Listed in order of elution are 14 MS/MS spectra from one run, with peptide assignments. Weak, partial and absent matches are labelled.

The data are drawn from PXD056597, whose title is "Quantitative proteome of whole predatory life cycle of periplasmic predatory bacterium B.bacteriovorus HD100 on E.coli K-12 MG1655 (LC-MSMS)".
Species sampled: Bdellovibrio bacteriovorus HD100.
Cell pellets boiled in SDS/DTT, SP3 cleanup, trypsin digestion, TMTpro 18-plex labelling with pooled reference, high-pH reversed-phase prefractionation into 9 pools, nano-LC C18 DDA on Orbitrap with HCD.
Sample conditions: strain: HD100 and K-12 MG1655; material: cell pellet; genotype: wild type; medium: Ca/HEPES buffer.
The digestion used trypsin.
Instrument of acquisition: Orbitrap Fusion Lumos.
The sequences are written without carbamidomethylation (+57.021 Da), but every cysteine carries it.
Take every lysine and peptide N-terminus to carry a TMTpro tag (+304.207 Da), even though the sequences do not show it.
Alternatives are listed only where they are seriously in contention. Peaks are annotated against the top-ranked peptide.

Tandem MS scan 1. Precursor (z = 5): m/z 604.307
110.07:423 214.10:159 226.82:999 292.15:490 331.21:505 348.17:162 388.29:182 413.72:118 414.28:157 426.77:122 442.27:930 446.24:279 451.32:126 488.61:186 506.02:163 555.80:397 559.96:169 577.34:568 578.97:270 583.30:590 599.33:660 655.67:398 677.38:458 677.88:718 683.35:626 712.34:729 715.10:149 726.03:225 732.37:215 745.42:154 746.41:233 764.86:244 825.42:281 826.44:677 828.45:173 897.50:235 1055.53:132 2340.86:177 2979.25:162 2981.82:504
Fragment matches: y3 +GVR at 331.21, y4 +D at 446.24, y5 +H at 583.30, y5++ at 292.15, y6 +E at 712.34, y7 +I at 825.42, b2++ +KD at 426.77, b5++ +ESE at 599.33, b7++ +VG at 677.38, Imm-H at 110.07, b7++ M+1 at 677.88
Sequences that fit:
- KDESEVGHGEGTETQIEHDGVR, 90%

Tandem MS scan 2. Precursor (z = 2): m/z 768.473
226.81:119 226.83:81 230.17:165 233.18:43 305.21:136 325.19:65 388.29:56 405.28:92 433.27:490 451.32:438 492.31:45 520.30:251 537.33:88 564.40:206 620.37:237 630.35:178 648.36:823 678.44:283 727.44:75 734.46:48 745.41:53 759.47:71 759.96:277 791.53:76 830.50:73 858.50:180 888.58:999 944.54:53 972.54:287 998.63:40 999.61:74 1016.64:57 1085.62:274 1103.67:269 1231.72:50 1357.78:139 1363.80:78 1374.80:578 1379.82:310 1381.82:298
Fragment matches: y1 +K at 451.32, y2 +L at 564.40, y3 +N at 678.44, y4 +L at 791.53, y5 +P at 888.58, y6 +Q at 1016.64, y7 +S at 1103.67, b1 +Q at 433.27, b2 +S at 520.30, b3 +Q at 648.36, b4 +P at 745.41, b5 +L at 858.50, b6 +N at 972.54, b7 +L at 1085.62, y6-NH3 at 999.61, b3-H2O at 630.35, a1 at 405.28, a2 at 492.31, a3 at 620.37, a5 at 830.50, a6 at 944.54, parent-H2O++ at 759.47, parent-NH3++ at 759.96, internal-PLN at 325.19, tag ion at 305.21
Sequences that fit:
- QSQPLNLK, 99%

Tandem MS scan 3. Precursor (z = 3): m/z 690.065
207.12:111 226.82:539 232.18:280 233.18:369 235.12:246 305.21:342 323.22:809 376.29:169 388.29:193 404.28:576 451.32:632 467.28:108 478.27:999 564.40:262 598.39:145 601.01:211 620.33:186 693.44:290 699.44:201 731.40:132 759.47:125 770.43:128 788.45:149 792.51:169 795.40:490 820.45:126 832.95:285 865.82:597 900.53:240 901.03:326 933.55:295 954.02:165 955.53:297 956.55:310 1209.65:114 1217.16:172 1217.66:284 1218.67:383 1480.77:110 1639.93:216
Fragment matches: y1 +K at 451.32, y2 +F at 598.39, y3 +T at 699.44, y5 +PH at 933.55, y5++ at 467.28, y12++ at 832.95, b1 +V at 404.28, b5 at 788.45, b5-H2O at 770.43, a1 at 376.29, tag ion at 305.21
Sequences that fit:
- VPEASLPHPHTFK, 99%

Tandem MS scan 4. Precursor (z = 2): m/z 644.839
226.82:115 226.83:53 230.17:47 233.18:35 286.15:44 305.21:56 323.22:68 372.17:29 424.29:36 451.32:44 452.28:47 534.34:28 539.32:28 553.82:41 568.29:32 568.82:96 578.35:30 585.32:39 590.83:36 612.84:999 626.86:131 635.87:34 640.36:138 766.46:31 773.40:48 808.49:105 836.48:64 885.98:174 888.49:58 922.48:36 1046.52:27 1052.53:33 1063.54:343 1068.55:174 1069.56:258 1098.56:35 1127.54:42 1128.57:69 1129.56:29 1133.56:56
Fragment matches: b1 +F at 452.28, b2 +S at 539.32, b3 +T at 640.36, b5 +PV at 836.48, y5-CH4SO at 585.32, y7-CH4SO at 773.40, a1 at 424.29, a5 at 808.49, parent-CH4SO++ at 612.84, tag ion at 305.21
Sequences that fit:
- FSTPVMM[Oxidation]R, 45%
- FSTPVM[Oxidation]MR, 45%
The site of the modification is ambiguous.

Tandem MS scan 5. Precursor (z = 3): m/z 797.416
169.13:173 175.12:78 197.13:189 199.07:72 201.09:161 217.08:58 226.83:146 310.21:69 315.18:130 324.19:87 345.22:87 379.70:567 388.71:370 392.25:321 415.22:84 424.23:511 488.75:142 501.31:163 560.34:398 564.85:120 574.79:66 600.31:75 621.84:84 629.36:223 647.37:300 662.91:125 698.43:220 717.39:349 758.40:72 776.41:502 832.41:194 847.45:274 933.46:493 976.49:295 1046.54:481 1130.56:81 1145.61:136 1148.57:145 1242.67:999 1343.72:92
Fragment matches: y1 +R at 175.12, y3 +AV at 345.22, y5 +GV at 501.31, y7 +SE at 717.39, y8 +D at 832.41, y9 +T at 933.46, y10 +I at 1046.54, y11 +V at 1145.61, y12 +P at 1242.67, y12++ at 621.84, y13 +T at 1343.72, b1 +S at 392.25, b3 +PA at 560.34, b4 +S at 647.37, b5 +E at 776.41, b6 +A at 847.45, b7 +E at 976.49, b9 +AT at 1148.57, b4-H2O at 629.36, b5-H2O at 758.40, b9-H2O at 1130.56, internal-PV-CO at 169.13, internal-PV at 197.13, internal-SE-H2O at 199.07, internal-EA at 201.09, internal-SE at 217.08, internal-PVI at 310.21
Sequences that fit:
- SPASEAEATPVITDSEGVAVR, 99%

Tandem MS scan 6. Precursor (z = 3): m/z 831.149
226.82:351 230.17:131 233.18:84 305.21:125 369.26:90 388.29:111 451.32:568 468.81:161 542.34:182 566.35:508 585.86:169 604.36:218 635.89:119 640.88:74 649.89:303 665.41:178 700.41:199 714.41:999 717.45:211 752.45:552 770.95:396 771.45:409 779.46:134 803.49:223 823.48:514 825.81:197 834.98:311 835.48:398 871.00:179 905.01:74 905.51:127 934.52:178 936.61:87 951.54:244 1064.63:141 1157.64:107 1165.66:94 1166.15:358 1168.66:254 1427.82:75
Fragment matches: y1 +K at 451.32, y2 +D at 566.35, y3 +V at 665.41, y4 +S at 752.45, y5 +A at 823.48, y6 +Q at 951.54, y7 +L at 1064.63, b1++ +K at 369.26, b3 +AQ at 936.61, b3++ at 468.81, b4++ +F at 542.34, b5++ +S at 585.86, b6++ +Q at 649.89, b7 +E at 1427.82, b7++ at 714.41, b8++ +L at 770.95, b9++ +Q at 834.98, y6-NH3 at 934.52, b6-H2O++ at 640.88, b11-H2O++ at 905.01, b11-NH3++ at 905.51, tag ion at 305.21, b8++ M+1 at 771.45, b9++ M+1 at 835.48
Sequences that fit:
- KAQFSQELQASVDK, 99%

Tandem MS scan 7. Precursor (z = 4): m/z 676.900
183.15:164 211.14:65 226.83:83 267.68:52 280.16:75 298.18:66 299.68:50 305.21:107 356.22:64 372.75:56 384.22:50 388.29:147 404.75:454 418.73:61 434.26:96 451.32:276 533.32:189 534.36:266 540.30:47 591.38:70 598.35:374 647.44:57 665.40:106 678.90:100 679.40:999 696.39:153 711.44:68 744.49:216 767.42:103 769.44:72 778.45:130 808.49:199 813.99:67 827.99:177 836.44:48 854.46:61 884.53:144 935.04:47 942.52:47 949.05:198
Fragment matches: y1 +K at 451.32, y2 +M[Oxidation] at 598.35, y2++ at 299.68, y3 +I at 711.44, y3++ at 356.22, y4 +P at 808.49, y4++ at 404.75, b1 +E at 434.26, b2 +V at 533.32, b3 +Y at 696.39, b4 +A at 767.42, b5 +S at 854.46, b7++ +AK at 679.40, b9++ +PT at 778.45, b10++ +V at 827.99, b11++ +L at 884.53, b12++ +E at 949.05, y2-CH4SO at 534.36, y2-CH4SO++ at 267.68, y3-CH4SO at 647.44, y4-CH4SO at 744.49, y4-CH4SO++ at 372.75, b5-H2O at 836.44, b9-H2O++ at 769.44, internal-PI-CO at 183.15, internal-PI at 211.14, internal-PTV-H2O at 280.16, internal-PTV at 298.18, internal-PTVLE at 540.30, internal-SAK at 591.38, tag ion at 305.21
Sequences that fit:
- EVYASAKPTVLEPIM[Oxidation]K, 98%

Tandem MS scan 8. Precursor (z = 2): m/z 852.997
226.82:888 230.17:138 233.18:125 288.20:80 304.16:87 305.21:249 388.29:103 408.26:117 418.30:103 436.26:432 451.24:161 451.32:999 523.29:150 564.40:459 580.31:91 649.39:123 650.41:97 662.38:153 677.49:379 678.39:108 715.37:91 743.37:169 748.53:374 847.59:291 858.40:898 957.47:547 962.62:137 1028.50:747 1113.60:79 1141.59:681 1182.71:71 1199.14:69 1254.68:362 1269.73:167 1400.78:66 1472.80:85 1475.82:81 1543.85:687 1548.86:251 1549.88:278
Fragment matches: y1 +K at 451.32, y2 +I at 564.40, y3 +L at 677.49, y4 +A at 748.53, y5 +V at 847.59, y6 +D at 962.62, y8 +GY at 1182.71, y9 +S at 1269.73, b1 +M at 436.26, b2 +S at 523.29, b3 +G at 580.31, b4 +Y at 743.37, b5 +D at 858.40, b6 +V at 957.47, b7 +A at 1028.50, b8 +L at 1141.59, b9 +I at 1254.68, a1 at 408.26, a4 at 715.37, a8 at 1113.60, tag ion at 305.21
Sequences that fit:
- MSGYDVALIK, 99%

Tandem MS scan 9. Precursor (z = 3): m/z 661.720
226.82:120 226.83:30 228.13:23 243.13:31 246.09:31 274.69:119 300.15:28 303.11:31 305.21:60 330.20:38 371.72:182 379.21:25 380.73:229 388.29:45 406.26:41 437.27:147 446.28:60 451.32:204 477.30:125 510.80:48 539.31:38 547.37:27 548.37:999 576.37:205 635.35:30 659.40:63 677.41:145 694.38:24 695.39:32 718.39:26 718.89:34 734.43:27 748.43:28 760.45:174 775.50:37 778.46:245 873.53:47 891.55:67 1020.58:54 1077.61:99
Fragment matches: y1 +K at 451.32, y2 +P at 548.37, y2++ at 274.69, y4 +NL at 775.50, b1 +T at 406.26, b2 +A at 477.30, b3 +V at 576.37, b4 +T at 677.41, b5 +T at 778.46, b6 +L at 891.55, b7 +E at 1020.58, b8 +G at 1077.61, y10-H2O++ at 695.39, b4-H2O at 659.40, b5-H2O at 760.45, b6-H2O at 873.53, internal-NL at 228.13, internal-LE at 243.13, internal-MN at 246.09, internal-LEG at 300.15, internal-GMN at 303.11, tag ion at 305.21
Sequences that fit:
- TAVTTLEGMNLPK, 99%

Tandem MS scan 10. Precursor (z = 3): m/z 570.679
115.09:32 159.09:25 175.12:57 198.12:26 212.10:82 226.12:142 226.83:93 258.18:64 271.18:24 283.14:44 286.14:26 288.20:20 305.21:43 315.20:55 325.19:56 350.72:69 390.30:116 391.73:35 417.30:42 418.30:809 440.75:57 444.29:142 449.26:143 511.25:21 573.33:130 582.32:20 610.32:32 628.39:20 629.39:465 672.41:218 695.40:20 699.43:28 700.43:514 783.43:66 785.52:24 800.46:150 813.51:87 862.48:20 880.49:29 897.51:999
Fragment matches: y1 +R at 175.12, y2 +I at 288.20, y4 +GV at 444.29, y5 +E at 573.33, y6 +V at 672.41, y7 +Q at 800.46, y8 +P at 897.51, y8++ at 449.26, b1 +I at 418.30, b3 +PN at 629.39, b4 +A at 700.43, b5 +L at 813.51, y2-NH3 at 271.18, y7-NH3 at 783.43, y7-H2O++ at 391.73, y8-NH3 at 880.49, y8-NH3++ at 440.75, a1 at 390.30, a5 at 785.52, internal-PQ-CO at 198.12, internal-PN at 212.10, internal-PQ at 226.12, internal-PNA at 283.14, internal-VEG at 286.14, internal-PQV at 325.19, internal-PQVEG at 511.25, internal-PQVEGV at 610.32, tag ion at 305.21
Sequences that fit:
- IPNALPQVEGVIR, 99%

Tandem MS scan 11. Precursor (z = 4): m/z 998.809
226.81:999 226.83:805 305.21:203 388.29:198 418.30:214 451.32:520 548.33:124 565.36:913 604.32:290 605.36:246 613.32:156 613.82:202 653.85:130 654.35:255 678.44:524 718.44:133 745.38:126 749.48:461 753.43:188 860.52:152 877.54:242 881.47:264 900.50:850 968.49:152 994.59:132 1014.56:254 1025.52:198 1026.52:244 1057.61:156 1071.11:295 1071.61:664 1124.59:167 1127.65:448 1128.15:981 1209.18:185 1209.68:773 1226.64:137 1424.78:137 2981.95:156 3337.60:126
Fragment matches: y1 +K at 451.32, y2 +N at 565.36, y3 +L at 678.44, y4 +A at 749.48, y5 +Q at 877.54, b1 +I at 418.30, b6 at 881.47, b7 +S at 968.49, b8 +G at 1025.52, b9 +V at 1124.59, b15++ at 1014.56, b16++ +L at 1071.11, b17++ +I at 1127.65, b18++ +Y at 1209.18, y2-NH3 at 548.33, y5-NH3 at 860.52, internal-GDK at 605.36, internal-GDKL at 718.44, tag ion at 305.21, b8 M+1 at 1026.52, b16++ M+1 at 1071.61, b17++ M+1 at 1128.15
Sequences that fit:
- IEGGGYSGVTVVGDKLIYPTTNGEVQALNK, 90%

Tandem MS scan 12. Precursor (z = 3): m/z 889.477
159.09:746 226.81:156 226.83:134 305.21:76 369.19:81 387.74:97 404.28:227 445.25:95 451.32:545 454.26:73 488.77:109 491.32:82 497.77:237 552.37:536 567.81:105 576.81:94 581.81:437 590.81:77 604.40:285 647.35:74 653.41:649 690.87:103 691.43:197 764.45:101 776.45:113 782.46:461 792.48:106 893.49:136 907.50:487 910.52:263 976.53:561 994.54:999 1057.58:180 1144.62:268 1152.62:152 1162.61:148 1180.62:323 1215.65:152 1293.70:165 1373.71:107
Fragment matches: y1 +K at 451.32, y2 +T at 552.37, y3 +T at 653.41, y4 +E at 782.46, y5 +Q at 910.52, y6 +F at 1057.58, y7 +S at 1144.62, y8 +A at 1215.65, y10 +SA at 1373.71, b1 +V at 404.28, b2 +S at 491.32, b3 +L at 604.40, b4 +S at 691.43, b5 +T at 792.48, b6 +D at 907.50, b7 +S at 994.54, b8 +W at 1180.62, b9 +I at 1293.70, y4-H2O at 764.45, y5-NH3 at 893.49, b7-H2O at 976.53, b8-H2O at 1162.61, a8 at 1152.62, Imm-W at 159.09, tag ion at 305.21
Sequences that fit:
- VSLSTDSWISAASFQETTK, 99%

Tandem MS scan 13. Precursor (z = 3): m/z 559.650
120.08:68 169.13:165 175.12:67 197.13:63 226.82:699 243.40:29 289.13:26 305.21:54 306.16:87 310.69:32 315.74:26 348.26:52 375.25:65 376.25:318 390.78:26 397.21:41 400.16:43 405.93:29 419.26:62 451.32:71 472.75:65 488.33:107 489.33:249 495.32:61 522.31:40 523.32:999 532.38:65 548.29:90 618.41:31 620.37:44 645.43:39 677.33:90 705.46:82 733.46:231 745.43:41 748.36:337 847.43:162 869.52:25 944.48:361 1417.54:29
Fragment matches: y1 +R at 175.12, y2 +M at 306.16, y4 +IE at 548.29, y5 +E at 677.33, y6 +A at 748.36, y7 +V at 847.43, y8 +P at 944.48, y8++ at 472.75, b1 +A at 376.25, b2 +F at 523.32, b3 +P at 620.37, b4 +L at 733.46, y2-NH3 at 289.13, a1 at 348.26, a2 at 495.32, a4 at 705.46, internal-PV-CO at 169.13, internal-PV at 197.13, internal-PVAE at 397.21, Imm-F at 120.08, tag ion at 305.21
Sequences that fit:
- AFPLPVAEIEMR, 99%

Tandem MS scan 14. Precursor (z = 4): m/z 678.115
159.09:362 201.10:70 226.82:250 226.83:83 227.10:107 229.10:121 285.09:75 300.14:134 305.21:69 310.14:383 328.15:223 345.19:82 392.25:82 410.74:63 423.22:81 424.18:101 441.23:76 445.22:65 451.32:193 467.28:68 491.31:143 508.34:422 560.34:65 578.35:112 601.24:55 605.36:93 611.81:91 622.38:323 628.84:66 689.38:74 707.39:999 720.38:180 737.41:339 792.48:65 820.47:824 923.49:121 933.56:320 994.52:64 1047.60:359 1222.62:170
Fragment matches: y1 +K at 451.32, y2 +G at 508.34, y3 +N at 622.38, y4 +D at 737.41, y5 +W at 923.49, y6 +A at 994.52, y8 +PM at 1222.62, y8++ at 611.81, b1 +S at 392.25, b2 +V at 491.31, b3 +S at 578.35, b4 +E at 707.39, b5 +L at 820.47, b6 +L at 933.56, b7 +N at 1047.60, y3-NH3 at 605.36, y4-NH3 at 720.38, b3-H2O at 560.34, b4-H2O at 689.38, a5 at 792.48, internal-PM-CO at 201.10, internal-PE at 227.10, internal-PM at 229.10, internal-PMA at 300.14, internal-PET-H2O at 310.14, internal-PET at 328.15, internal-PETL at 441.23, internal-PMAWD at 601.24, Imm-W at 159.09, tag ion at 305.21
Sequences that fit:
- SVSELLNPETLPMAWDNGK, 99%